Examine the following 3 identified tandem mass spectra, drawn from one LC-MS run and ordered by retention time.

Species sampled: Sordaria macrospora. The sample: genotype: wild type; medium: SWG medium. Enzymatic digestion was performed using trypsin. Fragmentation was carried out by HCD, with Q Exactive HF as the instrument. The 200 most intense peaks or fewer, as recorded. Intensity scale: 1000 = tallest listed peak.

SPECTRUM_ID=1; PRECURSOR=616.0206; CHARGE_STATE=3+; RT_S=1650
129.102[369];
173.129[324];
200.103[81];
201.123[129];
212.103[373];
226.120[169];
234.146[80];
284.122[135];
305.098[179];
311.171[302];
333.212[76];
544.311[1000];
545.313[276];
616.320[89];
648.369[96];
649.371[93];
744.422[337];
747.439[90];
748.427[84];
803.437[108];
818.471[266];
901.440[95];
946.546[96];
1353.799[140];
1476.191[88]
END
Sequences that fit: {"KKPQSSFVSLTVPNVSK": "good, 90%"}
What each peak is:
* 544.31 = y5
* 212.10 = internal PN
* 129.10 = b2 2+
* 744.42 = y7
* 173.13 = internal SL-CO
* 311.17 = internal VPN
* 545.31 = y5 isotope
* 226.12 = internal PQ
* 201.12 = internal SL
* 803.44 = b7
* 748.43 = b14-H2O 2+
* 234.15 = y2
* 333.21 = y3

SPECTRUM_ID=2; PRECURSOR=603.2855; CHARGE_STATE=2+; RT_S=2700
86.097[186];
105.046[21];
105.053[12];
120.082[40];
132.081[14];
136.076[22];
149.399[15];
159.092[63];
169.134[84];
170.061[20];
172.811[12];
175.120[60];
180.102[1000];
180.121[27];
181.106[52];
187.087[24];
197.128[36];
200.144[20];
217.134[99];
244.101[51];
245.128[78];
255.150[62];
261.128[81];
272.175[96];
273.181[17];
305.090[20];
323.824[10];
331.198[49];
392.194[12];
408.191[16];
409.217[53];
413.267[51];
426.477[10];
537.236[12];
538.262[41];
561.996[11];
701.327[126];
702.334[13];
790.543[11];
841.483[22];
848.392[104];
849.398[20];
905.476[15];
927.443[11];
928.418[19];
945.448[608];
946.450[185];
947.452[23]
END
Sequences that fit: {"LM(+15.99)PFYESFR": "firm, 99%"}
What each peak is:
* 945.45 = y7
* 86.10 = immonium L/I
* 946.45 = y7 isotope
* 701.33 = y5
* 848.39 = y6
* 217.13 = internal PF-CO
* 261.13 = b2
* 245.13 = internal PF
* 175.12 = y1
* 409.22 = y3
* 538.26 = y4
* 120.08 = immonium F
* 197.13 = b2-CH4SO
* 947.45 = y7 2nd isotope
* 136.08 = immonium Y
* 849.40 = y6 isotope
* 928.42 = y7-NH3
* 408.19 = internal PFY
* 702.33 = y5 isotope
* 537.24 = internal PFYE
* 392.19 = y3-NH3
* 927.44 = y7-H2O

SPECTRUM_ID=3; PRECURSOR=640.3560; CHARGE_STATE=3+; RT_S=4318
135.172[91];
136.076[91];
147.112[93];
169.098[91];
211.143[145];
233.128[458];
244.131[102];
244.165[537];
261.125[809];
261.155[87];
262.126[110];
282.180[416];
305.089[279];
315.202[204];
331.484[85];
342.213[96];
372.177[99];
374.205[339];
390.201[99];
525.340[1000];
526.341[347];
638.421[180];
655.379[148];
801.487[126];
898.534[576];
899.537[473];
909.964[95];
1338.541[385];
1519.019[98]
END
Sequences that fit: {"LFARSATGPPTHSAAIPPK": "good, 90%"}
What each peak is:
* 525.34 = y5
* 244.17 = y2
* 282.18 = internal AIP
* 526.34 = y5 isotope
* 374.21 = b7 2+
* 342.21 = y7 2+
* 147.11 = y1
* 261.16 = b2